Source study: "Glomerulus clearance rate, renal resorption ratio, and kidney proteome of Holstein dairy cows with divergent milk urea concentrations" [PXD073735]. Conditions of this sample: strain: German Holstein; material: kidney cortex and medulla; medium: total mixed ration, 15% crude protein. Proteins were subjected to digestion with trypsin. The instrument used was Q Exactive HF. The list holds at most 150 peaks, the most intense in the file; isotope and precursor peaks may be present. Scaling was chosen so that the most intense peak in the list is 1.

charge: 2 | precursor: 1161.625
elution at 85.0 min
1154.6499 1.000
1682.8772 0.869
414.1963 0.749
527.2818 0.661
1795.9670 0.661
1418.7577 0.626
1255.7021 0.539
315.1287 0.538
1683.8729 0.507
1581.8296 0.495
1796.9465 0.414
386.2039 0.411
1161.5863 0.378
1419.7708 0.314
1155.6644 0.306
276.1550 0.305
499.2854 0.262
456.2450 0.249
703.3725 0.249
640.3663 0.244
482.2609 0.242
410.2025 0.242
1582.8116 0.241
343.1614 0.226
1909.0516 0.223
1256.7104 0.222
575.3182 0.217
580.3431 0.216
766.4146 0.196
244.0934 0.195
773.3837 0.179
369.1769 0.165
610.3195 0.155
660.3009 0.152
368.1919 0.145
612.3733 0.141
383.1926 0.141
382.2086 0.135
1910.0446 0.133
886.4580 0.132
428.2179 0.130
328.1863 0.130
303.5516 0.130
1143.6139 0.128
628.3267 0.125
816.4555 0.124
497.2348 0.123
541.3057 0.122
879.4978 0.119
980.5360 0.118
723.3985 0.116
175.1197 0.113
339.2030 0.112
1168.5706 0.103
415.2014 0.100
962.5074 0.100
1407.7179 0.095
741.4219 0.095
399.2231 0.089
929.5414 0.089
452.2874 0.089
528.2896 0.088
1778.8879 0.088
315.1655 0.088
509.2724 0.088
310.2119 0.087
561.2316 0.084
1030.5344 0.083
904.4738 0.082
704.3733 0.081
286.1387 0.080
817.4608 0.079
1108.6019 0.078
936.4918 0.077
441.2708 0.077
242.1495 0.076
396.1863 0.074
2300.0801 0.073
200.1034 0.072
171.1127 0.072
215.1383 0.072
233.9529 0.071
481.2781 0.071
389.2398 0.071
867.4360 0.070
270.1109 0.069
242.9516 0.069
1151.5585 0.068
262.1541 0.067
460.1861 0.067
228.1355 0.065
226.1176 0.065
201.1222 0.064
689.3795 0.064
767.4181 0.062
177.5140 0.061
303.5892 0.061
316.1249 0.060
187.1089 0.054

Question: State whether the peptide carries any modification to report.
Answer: No.

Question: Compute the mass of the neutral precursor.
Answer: Computed: 2321.235 Da. Method: (m/z − 1.00728) × 2.

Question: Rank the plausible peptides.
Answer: AGADVIITYYTPQLLQWLKE, probability 99%

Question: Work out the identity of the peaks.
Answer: [(200.1034, "b3"), (215.1383, "int IT"), (226.1176, "int PQ"), (242.1495, "int QL"), (244.0934, "int GAD"), (276.1550, "y2"), (286.1387, "int ADV"), (315.1287, "b4"), (328.1863, "int DVI"), (339.2030, "int PQL"), (343.1614, "int GADV"), (386.2039, "a5"), (389.2398, "y3"), (396.1863, "b5-H2O"), (399.2231, "int ADVI"), (414.1963, "b5"), (415.2014, "b5 iso1"), (441.2708, "int DVII"), (452.2874, "int PQLL"), (499.2854, "a6"), (509.2724, "b6-H2O"), (527.2818, "b6"), (528.2896, "b6 iso1"), (575.3182, "y4"), (580.3431, "int PQLLQ"), (612.3733, "a7"), (640.3663, "b7"), (703.3725, "y5"), (704.3733, "y5 iso1"), (723.3985, "b8-H2O"), (741.4219, "b8"), (816.4555, "y6"), (817.4608, "y6 iso1"), (886.4580, "b9-H2O"), (904.4738, "b9"), (929.5414, "y7"), (1154.6499, "y9"), (1168.5706, "b11"), (1255.7021, "y10"), (1256.7104, "y10 iso1"), (1418.7577, "y11"), (1419.7708, "y11 iso1"), (1581.8296, "y12"), (1682.8772, "y13"), (1683.8729, "y13 iso1"), (1795.9670, "y14"), (1909.0516, "y15"), (1910.0446, "y15 iso1")]

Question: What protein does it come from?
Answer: Delta-aminolevulinic acid dehydratase (ALAD, Q58DK5), residues 310 to 329.